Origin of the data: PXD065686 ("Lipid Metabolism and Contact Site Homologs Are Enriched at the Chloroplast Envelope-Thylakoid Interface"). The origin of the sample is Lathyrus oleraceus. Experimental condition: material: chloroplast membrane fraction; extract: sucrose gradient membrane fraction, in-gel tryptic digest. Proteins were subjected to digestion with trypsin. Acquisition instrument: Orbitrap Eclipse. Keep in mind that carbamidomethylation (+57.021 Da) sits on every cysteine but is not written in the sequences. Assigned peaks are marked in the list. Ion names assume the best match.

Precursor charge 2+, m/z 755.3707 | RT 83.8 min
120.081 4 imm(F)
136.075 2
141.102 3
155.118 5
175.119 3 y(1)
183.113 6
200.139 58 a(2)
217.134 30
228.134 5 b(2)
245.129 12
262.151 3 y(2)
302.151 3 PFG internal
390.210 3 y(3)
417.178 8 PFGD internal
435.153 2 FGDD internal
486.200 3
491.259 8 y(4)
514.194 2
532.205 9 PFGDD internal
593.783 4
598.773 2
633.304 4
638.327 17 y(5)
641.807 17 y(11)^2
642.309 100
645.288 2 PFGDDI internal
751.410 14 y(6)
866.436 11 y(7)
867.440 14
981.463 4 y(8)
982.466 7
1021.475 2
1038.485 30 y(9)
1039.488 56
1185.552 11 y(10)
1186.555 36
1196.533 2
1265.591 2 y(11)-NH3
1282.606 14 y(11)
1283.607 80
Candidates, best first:
  NIPFGDDIFTQSR 0.99
Modified residues: none | Error: +0.6 ppm | Share of listed intensity explained: 38% | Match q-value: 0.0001 | Protein: Uncharacterized protein (KIW84_051591, A0A9D4WMH7) | Location: 480-492 | Measured neutral mass: 1508.727 Da | Order not shown by the fragments: N1-I2